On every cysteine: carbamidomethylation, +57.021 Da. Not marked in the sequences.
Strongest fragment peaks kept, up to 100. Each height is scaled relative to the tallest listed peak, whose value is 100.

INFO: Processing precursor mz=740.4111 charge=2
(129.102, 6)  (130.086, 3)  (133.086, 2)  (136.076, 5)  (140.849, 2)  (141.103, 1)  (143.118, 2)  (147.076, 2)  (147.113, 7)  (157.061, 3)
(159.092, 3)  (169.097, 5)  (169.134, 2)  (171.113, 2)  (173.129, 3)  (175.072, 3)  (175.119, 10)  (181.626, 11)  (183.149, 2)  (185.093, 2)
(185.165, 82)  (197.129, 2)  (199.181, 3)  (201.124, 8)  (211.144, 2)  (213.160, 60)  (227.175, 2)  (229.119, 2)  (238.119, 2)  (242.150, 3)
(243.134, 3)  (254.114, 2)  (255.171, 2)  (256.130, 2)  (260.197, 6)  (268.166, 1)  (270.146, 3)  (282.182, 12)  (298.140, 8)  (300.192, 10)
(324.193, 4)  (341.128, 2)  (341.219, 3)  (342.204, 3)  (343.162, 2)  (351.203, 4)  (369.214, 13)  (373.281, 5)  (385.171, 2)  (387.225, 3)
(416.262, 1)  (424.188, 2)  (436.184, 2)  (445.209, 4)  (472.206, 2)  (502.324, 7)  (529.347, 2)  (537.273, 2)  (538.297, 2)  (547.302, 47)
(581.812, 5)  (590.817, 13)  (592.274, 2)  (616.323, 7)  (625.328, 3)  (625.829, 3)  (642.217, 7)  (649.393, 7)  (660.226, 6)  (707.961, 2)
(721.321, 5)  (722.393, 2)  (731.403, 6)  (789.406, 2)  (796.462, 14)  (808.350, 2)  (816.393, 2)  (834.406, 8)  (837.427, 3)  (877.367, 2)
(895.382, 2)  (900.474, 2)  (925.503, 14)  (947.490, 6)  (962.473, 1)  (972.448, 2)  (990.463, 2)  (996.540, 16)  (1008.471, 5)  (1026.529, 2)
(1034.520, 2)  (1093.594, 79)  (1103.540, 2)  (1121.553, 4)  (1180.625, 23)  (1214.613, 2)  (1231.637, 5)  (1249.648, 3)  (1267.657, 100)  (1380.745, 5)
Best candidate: VLSSPAEFFELLK (99%)
Modifications: none; Chemical formula: C71H110N14O20; Mass error: +3.8 ppm; Matched intensity: 79%; Bond coverage: 12 of 12; Protein: CDP-diacylglycerol--glycerol-3-phosphate 3-phosphatidyltransferase, mitochondrial (PGS1, Q9Z2Z7); Residues: 96-108
What each peak is:
147.113  y1
260.197  y2
373.281  y3
502.324  y4
649.393  y5
796.462  y6
925.503  y7
996.540  y8
1093.594  y9
547.302  y9++
1180.625  y10
590.817  y10++
1267.657  y11
1380.745  y12
213.160  b2
300.192  b3
387.225  b4
129.102  y1-H2O
130.086  y1-NH3
538.297  y9-H2O++
581.812  y10-H2O++
1249.648  y11-H2O
625.328  y11-H2O++
282.182  b3-H2O
369.214  b4-H2O
185.165  a2
731.403  prec-H2O++
141.103  internal PA-CO
147.076  internal SS-CO
157.061  internal SS-H2O
169.097  internal PA
173.129  internal LS-CO
175.072  internal SS
185.093  internal SP
199.181  internal LL-CO
201.124  internal LS
227.175  internal LL
238.119  internal SPA-H2O
243.134  internal EL
256.130  internal SPA
298.140  internal PAE
343.162  internal SSPA
385.171  internal SPAE
424.188  internal EFF
445.209  internal PAEF
537.273  internal FFEL
592.274  internal PAEFF
721.321  internal PAEFFE
625.829  y11-H2O++ 13C

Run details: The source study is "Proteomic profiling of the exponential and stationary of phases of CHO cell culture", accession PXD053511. The sample material stems from Cricetulus griseus. Experimental condition: strain: CHO-K1GS (non-antibody producing); material: cell pellet; medium: CD FortiCHO with 4 mM L-glutamine; treatment: cycloheximide before harvest; dose: 100 µg/ml for 5 min; time: 96 h (exponential phase). Proteins were proteolysed with trypsin. Instrument and fragmentation method: Orbitrap Eclipse, HCD.